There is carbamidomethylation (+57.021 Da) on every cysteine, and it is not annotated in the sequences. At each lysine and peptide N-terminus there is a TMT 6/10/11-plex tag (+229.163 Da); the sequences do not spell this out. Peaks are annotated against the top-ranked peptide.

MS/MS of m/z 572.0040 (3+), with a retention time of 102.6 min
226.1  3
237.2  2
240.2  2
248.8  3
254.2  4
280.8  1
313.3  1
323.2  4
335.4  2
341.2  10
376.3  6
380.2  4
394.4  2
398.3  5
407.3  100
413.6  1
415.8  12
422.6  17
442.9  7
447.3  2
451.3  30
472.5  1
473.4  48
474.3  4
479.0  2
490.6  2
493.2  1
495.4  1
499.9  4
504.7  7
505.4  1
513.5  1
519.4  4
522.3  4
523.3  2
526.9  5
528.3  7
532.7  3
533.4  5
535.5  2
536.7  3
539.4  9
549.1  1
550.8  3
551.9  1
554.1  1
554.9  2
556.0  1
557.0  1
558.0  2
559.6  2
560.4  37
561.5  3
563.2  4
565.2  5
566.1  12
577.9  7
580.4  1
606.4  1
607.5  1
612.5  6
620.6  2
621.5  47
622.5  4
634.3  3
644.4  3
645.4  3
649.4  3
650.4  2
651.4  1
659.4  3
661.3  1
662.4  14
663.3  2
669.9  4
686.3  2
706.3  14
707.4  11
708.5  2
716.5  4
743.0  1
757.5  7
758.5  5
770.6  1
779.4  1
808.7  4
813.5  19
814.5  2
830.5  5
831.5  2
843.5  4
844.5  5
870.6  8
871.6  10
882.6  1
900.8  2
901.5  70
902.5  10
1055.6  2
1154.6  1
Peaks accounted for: y1+ +K at 376.3, y2+ +P at 473.4, y2++ at 237.2, y3+ +S at 560.4, y4+ +V at 659.4, y5+ +G at 716.5, y6+ +P at 813.5, y6++ at 407.3, y9++ +PAA at 526.9, b4+ at 662.4, b6+ +PA at 830.5, b6++ at 415.8, b7+ +A at 901.5, b7++ at 451.3, b8++ +P at 499.9, b9++ +G at 528.3, b10++ +V at 577.9, b11++ +S at 621.5, b12++ +P at 669.9, b4-H2O+ at 644.4, precursor-H2O+++ at 566.1, y2+ 13C at 474.3, y3+ 13C at 561.5, b4+ 13C at 663.3, y6+ 13C at 814.5, b6+ 13C at 831.5, b7+ 13C at 902.5
Best hit: STLMPAAPGVSPK
Estimated probability: 99%
Theoretical neutral mass: 1712.9901 Da; Precursor mass error: +0.1 ppm; Cleavages seen: 8 of 12; Protein: Nuclear factor of activated T-cells, cytoplasmic 1 (NFATC1, O95644); Protein positions: 755-767; Taxon: Homo sapiens; Order not fixed by the main ion series: S1-M4, P5-A6

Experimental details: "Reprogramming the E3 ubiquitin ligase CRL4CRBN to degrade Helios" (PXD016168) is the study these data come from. The analysed material came from Homo sapiens. Sample details: run type: fraction series; strain: Jurkat; material: cells; health: T-cell acute lymphoblastic leukemia cell line; time: 4 hours; tmt channels: vehicle (DMSO) x3, ALV1 1 µM, ALV2 1 µM; fraction: 24. Digestion of the proteins employed trypsin. Instrument: Orbitrap Fusion Lumos (fragmentation by CID). Fragment m/z values are accurate only to about 0.5.